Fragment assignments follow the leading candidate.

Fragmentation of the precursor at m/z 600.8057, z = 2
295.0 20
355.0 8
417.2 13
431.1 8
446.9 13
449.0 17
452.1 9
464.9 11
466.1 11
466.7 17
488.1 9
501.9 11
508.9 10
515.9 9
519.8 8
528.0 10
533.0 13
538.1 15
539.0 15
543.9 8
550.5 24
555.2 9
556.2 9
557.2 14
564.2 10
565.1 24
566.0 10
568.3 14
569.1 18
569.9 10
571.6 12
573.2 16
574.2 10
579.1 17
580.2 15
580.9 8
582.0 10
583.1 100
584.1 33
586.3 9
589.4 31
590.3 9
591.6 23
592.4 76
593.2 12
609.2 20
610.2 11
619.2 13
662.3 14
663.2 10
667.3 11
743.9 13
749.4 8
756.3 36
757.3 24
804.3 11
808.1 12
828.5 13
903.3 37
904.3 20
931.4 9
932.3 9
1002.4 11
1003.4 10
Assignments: 538.1 is y4+, 609.2 is y5+, 756.3 is y6+, 903.3 is y7+, 452.1 is y7++, 1002.4 is y8+, 417.2 is a4+, 904.3 is y7+ 13C
Match: TPVFFAFTDR, probability 0.99
Formula: C58H81N13O15
Calculated monoisotopic mass: 1199.5975 Da
Explained intensity: 15%
Specificity: one end was not made by the enzyme

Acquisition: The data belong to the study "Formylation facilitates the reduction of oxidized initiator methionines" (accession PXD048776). The sample derives from Escherichia coli. Proteins were cut into peptides with trypsin. Fragmentation | CID. The fragment scans are low resolution (about ±0.5 m/z).